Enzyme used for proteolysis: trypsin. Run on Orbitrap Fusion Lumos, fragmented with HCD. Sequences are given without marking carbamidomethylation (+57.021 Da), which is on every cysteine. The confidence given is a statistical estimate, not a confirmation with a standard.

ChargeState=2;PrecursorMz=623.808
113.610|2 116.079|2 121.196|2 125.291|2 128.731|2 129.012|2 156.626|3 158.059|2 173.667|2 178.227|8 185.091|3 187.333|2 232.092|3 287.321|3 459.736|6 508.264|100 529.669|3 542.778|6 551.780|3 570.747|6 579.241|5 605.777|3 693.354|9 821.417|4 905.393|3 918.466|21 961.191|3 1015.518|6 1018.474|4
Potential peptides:
1. SGSPPQSSGSSIR (confidence 90%)
Matched intensity: 73%
Observed mass: 1245.601 Da
Order not fixed by the main ion series: S1-G2, S7-R13
Peak identities:
- internal SP, 185.091
- b3+, 232.092
- y9++, 459.736
- y10++, 508.264
- y11-H2O++, 542.778
- y11++, 551.780
- y7+, 693.354
- y8+, 821.417
- y9+, 918.466
- y10+, 1015.518